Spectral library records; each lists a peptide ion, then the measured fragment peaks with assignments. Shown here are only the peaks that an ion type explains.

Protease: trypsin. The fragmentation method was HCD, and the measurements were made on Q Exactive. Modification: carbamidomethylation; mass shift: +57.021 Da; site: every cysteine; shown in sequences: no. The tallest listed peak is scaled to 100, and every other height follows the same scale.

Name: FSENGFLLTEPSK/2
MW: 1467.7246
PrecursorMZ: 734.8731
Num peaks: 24
102.056 15 Imm-E
120.081 100 Imm-F
129.103 34 y1-H2O
130.087 10 y1-NH3
147.113 23 y1
207.113 25 a2
216.134 6 y2-H2O
217.097 15 b2-H2O
234.145 12 y2
235.108 13 b2
313.188 7 y3-H2O
318.181 4 GFL internal
319.142 8 NGF internal
331.198 63 y3
346.140 6 b3-H2O
442.231 12 y4-H2O
460.241 7 y4
518.188 7 b5-NH3
561.289 15 y5
674.371 17 y6
787.457 12 y7
934.525 5 y8
991.548 9 y9
1105.591 6 y10
Estimated confidence: 0.99

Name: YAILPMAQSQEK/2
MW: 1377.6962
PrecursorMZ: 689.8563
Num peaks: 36
101.071 10 Imm-Q
102.056 5 Imm-E
104.053 4 Imm-M
129.103 22 y1-H2O
130.086 6 y1-NH3
136.076 57 Imm-Y
147.113 13 y1
157.134 5 AI-CO internal
183.150 6 LP-CO internal
185.129 4 AI internal
199.181 9 IL-CO internal
200.103 5 AQ internal
201.106 8 PM-CO internal
207.113 36 a2
211.144 4 LP internal
216.098 5 QS internal
227.176 3 IL internal
229.101 5 PM internal
235.108 100 b2
258.145 4 y2-H2O
276.155 4 y2
300.138 8 PMA internal
345.141 3 SQE internal
348.192 29 b3
387.188 5 y3-NH3
404.214 5 y3
428.196 6 PMAQ internal
459.722 13 y8^2
491.247 21 y4
515.226 3 PMAQS internal
602.279 3 y5-NH3
619.307 6 y5
821.383 10 y7
900.422 5 y8-H2O
918.436 67 y8
1031.521 9 y9
Estimated confidence: 0.99

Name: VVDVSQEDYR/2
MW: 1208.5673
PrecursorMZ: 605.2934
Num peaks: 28
84.045 17 Imm-E-H2O
88.040 5 Imm-D
101.072 19 Imm-Q
102.056 5 Imm-E
136.076 27 Imm-Y
158.093 5 y1-NH3
169.097 5 VS-H2O internal
171.149 100 a2
175.119 23 y1
187.108 28 VS internal
198.087 4 SQ-H2O internal
199.144 38 b2
215.103 11 VD internal
216.098 14 SQ internal
314.171 39 b3
321.156 6 y2-NH3
338.183 79 y2
453.210 6 y3
582.251 8 y4
710.311 7 y5
780.319 4 y6-NH3
797.343 49 y6
878.409 3 y7-H2O
896.412 29 y7
993.424 3 y8-H2O
994.416 4 y8-NH3
1011.439 66 y8
1110.502 7 y9
Estimated confidence: 0.99

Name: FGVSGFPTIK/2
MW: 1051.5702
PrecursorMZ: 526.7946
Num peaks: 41
74.061 1 Imm-T
84.082 4 Imm-K-NH3
86.097 19 Imm-L/I
120.081 100 Imm-F
129.103 14 y1-H2O
130.087 4 y1-NH3
147.113 6 y1
157.098 2 GV internal
159.113 4 VS-CO internal
171.113 3 PT-CO internal
177.103 12 a2
181.097 7 PT-H2O internal
187.087 2 b2-H2O
187.108 5 VS internal
199.108 7 PT internal
205.098 39 b2
226.119 3 GVS-H2O internal
242.187 2 y2-H2O
244.130 4 GVS internal
260.197 10 y2
292.129 3 SGF internal
294.182 7 y5-H2O^2
304.166 3 b3
312.192 3 PTI internal
343.235 2 y3-H2O
346.177 2 FPT internal
361.246 3 y3
389.184 1 SGFP internal
391.197 1 b4
403.198 1 GFPT internal
420.225 1 a5
440.288 10 y4-H2O
448.219 1 b5
458.298 41 y4
605.367 4 y5
662.388 7 y6
731.411 2 y7-H2O
749.420 25 y7
848.488 3 y8
887.494 2 y9-H2O
905.510 7 y9
Estimated confidence: 0.99